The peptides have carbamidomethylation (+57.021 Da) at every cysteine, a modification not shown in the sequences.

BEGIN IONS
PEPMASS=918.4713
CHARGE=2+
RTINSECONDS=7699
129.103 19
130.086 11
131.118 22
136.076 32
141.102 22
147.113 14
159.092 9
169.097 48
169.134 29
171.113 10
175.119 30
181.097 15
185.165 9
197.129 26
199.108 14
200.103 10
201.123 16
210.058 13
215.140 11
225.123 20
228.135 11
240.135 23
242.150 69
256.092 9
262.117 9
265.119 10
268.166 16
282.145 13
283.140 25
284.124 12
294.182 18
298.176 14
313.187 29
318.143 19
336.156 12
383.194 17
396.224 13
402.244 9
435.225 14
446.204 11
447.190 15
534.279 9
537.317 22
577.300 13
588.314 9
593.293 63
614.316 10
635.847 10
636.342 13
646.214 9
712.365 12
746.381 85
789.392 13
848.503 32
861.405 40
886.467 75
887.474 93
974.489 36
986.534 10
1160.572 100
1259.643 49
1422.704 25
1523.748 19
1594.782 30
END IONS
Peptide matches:
- IQATYVWIDGTGENLR (confident, 99%)
Modifications: none
Calculated mass: 1834.9214 Da
Share of listed intensity explained: 46%
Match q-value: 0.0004
Organism: Caenorhabditis elegans
Annotation: 136.076 immonium Y, 159.092 immonium W, 175.119 y_1, 200.103 internal QA, 225.123 b_2-NH3, 228.135 internal NL, 242.150 b_2, 265.119 internal TY, 313.187 b_3, 318.143 internal ATY-H2O, 336.156 internal ATY, 396.224 b_4-H2O, 402.244 y_3, 435.225 internal ATYV, 577.300 b_5, 588.314 y_5, 746.381 y_7, 789.392 y_14-NH3++, 861.405 y_8, 974.489 y_9, 1160.572 y_10, 1259.643 y_11, 1422.704 y_12, 1523.748 y_13, 1594.782 y_14

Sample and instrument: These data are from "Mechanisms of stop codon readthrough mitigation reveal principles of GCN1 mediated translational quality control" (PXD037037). Species in the dataset: Caenorhabditis elegans and Homo sapiens. The sample was digested using trypsin. Spectra from Q Exactive HF, fragmentation method HCD.